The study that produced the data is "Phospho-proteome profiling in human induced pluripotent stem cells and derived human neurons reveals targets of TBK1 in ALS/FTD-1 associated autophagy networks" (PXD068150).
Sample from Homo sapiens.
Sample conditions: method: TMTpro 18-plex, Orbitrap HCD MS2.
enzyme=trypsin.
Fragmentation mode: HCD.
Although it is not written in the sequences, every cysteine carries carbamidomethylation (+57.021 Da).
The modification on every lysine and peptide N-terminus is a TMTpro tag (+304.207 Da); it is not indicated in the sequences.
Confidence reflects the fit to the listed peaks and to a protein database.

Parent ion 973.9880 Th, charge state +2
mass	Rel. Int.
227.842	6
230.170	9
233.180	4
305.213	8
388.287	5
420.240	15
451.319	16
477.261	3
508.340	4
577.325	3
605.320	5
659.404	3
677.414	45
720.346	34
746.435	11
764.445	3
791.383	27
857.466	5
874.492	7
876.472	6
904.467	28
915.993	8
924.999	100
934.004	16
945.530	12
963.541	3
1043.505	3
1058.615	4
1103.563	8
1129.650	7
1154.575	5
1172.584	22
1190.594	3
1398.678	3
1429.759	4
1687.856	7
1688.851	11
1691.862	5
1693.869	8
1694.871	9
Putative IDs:
- DGQDAIAQS[Phospho]PEK (confidence 0.99)
Modifications: phosphorylation on S9
Molecular formula: C67[13C]14H134N17[15N]4O31P
Precursor error: -1.5 ppm
Backbone bonds with an ion: 9 of 11
Stretches of unproven order: A7-Q8, P10-E11
Peak annotations:
451.319: y1 +K
677.414: y3 +PE
1043.505: y6 +AQS[Phospho]
420.240: b1 +D
477.261: b2 +G
605.320: b3 +Q
720.346: b4 +D
791.383: b5 +A
904.467: b6 +I
1103.563: b8 +AQ
659.404: y3-H2O
746.435: y4-H3PO4
874.492: y5-H3PO4
945.530: y6-H3PO4
1058.615: y7-H3PO4
1129.650: y8-H3PO4
1429.759: y11-H3PO4
1172.584: b9-H3PO4
1398.678: b11-H3PO4
577.325: a3
876.472: a6
924.999: precursor-H3PO4++
305.213: cleaved tag